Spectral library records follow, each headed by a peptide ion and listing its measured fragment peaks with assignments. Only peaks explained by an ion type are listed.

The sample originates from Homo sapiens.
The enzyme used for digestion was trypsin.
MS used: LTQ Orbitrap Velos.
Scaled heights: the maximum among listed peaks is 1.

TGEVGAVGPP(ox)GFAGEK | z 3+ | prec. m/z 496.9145
120.081:0.14 [imm F]
127.086:0.38 [GP-28 internal]
129.102:0.13 [y1-18]
130.086:0.09 [y1-17]
131.081:0.09 [a2]
147.112:0.13 [y1]
155.081:0.15 [GP internal]
157.097:0.09 [VG internal]
159.076:0.29 [b2]
171.076:0.36 [P(ox)G internal]
187.071:0.11 [GE internal]
286.142:0.08 [GEV internal]
288.119:0.25 [b3]
318.143:0.25 [P(ox)GF internal]
333.178:0.23 [y3]
361.182:0.11 [y7^2]
409.706:0.12 [y8^2]
446.205:0.08 [P(ox)GFAG internal]
515.249:0.14 [b6]
608.301:0.09 [y6]
721.350:1.00 [y7]
818.407:0.11 [y8]
875.416:0.09 [y9]
Probability correct: 0.90

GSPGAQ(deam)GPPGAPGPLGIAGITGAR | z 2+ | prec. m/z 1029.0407
155.081:0.28 [PG internal]
175.118:0.06 [y1]
226.118:0.20 [PGA internal]
242.149:0.07 [GIA internal]
252.133:0.09 [GPP internal]
268.165:0.05 [GPL internal]
283.139:0.03 [GAPG internal]
303.176:0.03 [y3]
309.155:0.08 [GPPG internal]
323.171:0.18 [PPGA internal]
355.160:0.12 [PGAQ(deam) internal]
380.193:0.10 [PGAPG internal]
404.225:0.10 [y4]
412.179:0.03 [PGAQ(deam)G internal]
422.241:0.03 [PGPLG internal]
509.235:0.05 [PGAQ(deam)GP internal]
535.325:0.03 [PGPLGI internal]
574.329:0.06 [y6]
590.347:0.10 [y13^2]
645.368:0.14 [y7]
751.430:0.24 [y17^2]
758.454:0.03 [y8]
815.471:0.13 [y9]
957.010:0.03 [y22^2]
1025.611:0.08 [y11]
1082.632:0.07 [y12]
1162.667:0.05 [y13-17]
1179.683:1.00 [y13]
1250.724:0.11 [y14]
1307.733:0.11 [y15]
1404.788:0.27 [y16]
1501.838:0.13 [y17]
1558.860:0.19 [y18]
1687.912:0.05 [y19]
Probability correct: 0.99

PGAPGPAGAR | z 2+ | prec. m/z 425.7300
70.066:1.00 [imm P]
127.087:0.30 [a2]
155.081:0.87 [b2]
158.092:0.02 [y1-17]
169.097:0.02 [AP internal]
175.118:0.07 [y1]
198.123:0.08 [a3]
226.118:0.20 [b3]
236.137:0.10 [y5^2]
252.131:0.02 [PGP internal]
303.179:0.03 [y3]
313.175:0.11 [y7^2]
374.215:0.02 [y4]
471.265:0.11 [y5]
511.263:0.02 [y6-17]
528.288:0.17 [y6]
608.312:0.03 [y7-17]
625.339:0.21 [y7]
753.395:0.06 [y9]
Probability correct: 0.99